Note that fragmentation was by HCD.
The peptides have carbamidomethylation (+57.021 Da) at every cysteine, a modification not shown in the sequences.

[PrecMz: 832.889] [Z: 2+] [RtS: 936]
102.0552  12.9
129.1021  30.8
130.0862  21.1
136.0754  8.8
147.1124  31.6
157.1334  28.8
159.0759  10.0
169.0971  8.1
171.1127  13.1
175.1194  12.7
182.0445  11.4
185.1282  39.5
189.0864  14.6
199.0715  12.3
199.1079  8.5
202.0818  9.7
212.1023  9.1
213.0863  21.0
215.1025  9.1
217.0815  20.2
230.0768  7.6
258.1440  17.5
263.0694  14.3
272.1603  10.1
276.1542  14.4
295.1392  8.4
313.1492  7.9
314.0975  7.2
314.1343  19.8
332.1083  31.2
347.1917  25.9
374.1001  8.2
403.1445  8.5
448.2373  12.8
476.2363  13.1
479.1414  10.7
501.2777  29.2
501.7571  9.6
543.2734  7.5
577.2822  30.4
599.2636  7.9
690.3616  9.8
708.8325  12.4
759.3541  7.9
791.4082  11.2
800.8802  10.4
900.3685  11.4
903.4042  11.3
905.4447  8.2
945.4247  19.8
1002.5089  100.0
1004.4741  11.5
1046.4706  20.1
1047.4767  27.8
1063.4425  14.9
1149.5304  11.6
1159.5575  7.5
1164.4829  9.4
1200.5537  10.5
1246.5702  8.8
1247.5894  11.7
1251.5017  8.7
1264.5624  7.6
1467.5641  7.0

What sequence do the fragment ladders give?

The uncharged mass of the precursor at m/z 832.889 (2+) is 1663.763 Da.

In the y series, reading runs from the C-terminus and begins at water plus a proton (19.018):
y1 147.1124: +128.0946 = K
y2 276.1542: +129.0418 = E
y3 347.1917: +71.0375 = A
y4 476.2363: +129.0446 = E
y5 577.2822: +101.0459 = T
y6 690.3616: +113.0794 = L/I
y7 791.4082: +101.0466 = T
y8 905.4447: +114.0365 = N
y9 1002.5089: +97.0642 = P
y10 1149.5304: +147.0215 = M(+15.99)
y11 1264.5624: +115.0320 = D
The whole peptide (MH+) lies 400.21 above the last y ion, matching a gap (residues unknown)

The b series goes from the N-terminus, and its starting value is a proton (1.007):
b2 185.1282: +184.1209 = perhaps A + L/I (order unknown)
b3 272.1603: +87.0321 = S

Joining the ladders at b 272.1603 and y 1264.5624: 129.06 = E

Partial sequence: [184.1209]SEDM(+15.99)PNTLTEAEK. Mass does not tell L from I, so L stands for either.

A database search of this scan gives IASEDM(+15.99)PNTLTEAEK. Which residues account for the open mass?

IA weighs 184.121, for the gap of 184.1209.
The whole peptide comes to 1663.761 Da, against 1663.763 measured.

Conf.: secure, 99%
Labelled peaks: imm. E at 102.06 | y1-H2O at 129.10 | y1-NH3 at 130.09 | y1 at 147.11 | a2 at 157.13 | int(AS) at 159.08 | b2 at 185.13 | int(SE-CO) at 189.09 | int(SE-H2O) at 199.07 | int(PN) at 212.10 | int(SE) at 217.08 | y2-H2O at 258.14 | int(DM(+15.99)) at 263.07 | b3 at 272.16 | y2 at 276.15 | int(PNT-H2O) at 295.14 | int(PNT) at 313.15 | int(SED-H2O) at 314.10 | int(SED) at 332.11 | y3 at 347.19 | int(ASED) at 403.14 | y4 at 476.24 | int(SEDM(+15.99)) at 479.14 | y9^2 at 501.76 | y5 at 577.28 | b6-CH4SO at 599.26 | y6 at 690.36 | y7 at 791.41 | y8 at 905.44 | y9 at 1002.51 | y10 at 1149.53 | y11-H2O at 1246.57 | y11 at 1264.56